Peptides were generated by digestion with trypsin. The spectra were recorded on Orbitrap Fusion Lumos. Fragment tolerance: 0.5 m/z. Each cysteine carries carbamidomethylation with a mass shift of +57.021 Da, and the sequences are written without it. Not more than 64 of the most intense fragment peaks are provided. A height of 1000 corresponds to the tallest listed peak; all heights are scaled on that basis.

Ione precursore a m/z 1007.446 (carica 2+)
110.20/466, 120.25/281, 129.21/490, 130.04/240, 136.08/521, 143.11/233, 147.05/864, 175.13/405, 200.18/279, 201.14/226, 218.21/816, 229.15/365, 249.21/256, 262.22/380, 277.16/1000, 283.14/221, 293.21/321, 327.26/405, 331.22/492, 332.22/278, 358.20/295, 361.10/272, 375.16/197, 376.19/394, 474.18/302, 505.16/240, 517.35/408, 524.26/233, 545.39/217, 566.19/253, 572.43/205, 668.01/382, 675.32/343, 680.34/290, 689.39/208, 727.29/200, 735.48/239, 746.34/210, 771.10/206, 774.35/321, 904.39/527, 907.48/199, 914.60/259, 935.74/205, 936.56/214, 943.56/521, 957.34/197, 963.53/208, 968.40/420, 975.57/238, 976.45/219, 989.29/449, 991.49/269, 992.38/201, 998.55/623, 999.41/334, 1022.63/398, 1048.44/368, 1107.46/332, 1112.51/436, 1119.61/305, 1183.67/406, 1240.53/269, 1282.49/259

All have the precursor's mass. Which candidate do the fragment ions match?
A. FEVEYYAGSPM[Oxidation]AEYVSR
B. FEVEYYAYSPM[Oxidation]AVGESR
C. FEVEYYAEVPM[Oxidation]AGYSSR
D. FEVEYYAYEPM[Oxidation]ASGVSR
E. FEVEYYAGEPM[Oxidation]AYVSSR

A fits best. Series b and y, matched ions: 11 for A, 8 for B, 8 for C, 9 for D and 8 for E.

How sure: very strong
Identified fragments: imm(Y) 136.08; y1 175.13; a2 249.21; y2 262.22; b2 277.16; b3-H2O 358.20; y3 361.10; b3 376.19; b4 505.16; y4 524.26; y13-H2O++ 746.34; y8 968.40; p-H2O++ 998.55; y10 1112.51; y11 1183.67